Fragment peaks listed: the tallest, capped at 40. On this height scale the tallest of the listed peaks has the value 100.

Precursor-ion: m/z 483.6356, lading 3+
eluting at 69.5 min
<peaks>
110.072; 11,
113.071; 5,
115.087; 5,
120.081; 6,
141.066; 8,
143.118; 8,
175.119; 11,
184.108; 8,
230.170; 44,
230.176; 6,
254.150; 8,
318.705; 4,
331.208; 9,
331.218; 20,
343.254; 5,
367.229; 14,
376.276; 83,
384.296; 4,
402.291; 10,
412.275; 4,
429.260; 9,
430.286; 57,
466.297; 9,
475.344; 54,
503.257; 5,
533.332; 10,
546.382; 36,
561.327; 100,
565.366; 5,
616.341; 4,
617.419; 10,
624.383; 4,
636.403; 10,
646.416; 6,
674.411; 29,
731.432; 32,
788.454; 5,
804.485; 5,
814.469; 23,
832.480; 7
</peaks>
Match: [TMT6plex]-TVMLGTAAVK[TMT6plex], firm
PTMs: a TMT 6/10/11-plex tag on the N-terminus and a TMT 6/10/11-plex tag on K10
Monoisotopic mass: 1447.8838 Da
Precursor error: +0.8 ppm
Backbone bonds with an ion: 9 of 9
Measured neutral mass: 1447.885 Da
Assignments: 376.28 -> y1 +K[TMT6plex], 475.34 -> y2 +V, 546.38 -> y3 +A, 617.42 -> y4 +A, 331.22 -> b1 +[TMT6plex]-T, 430.29 -> b2 +V, 561.33 -> b3 +M, 674.41 -> b4 +L, 731.43 -> b5 +G, 832.48 -> b6 +T, 412.28 -> b2-H2O, 814.47 -> b6-H2O, 402.29 -> a2, 533.33 -> a3, 646.42 -> a4, 804.49 -> a6, 230.17 -> cleaved tag

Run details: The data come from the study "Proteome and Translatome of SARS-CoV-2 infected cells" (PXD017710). The sample was taken from Homo sapiens. Experimental condition: run type: fraction series; material: cells; fraction: 7. Digested with trypsin. Acquisition details: instrument Q Exactive HF, fragmentation HCD.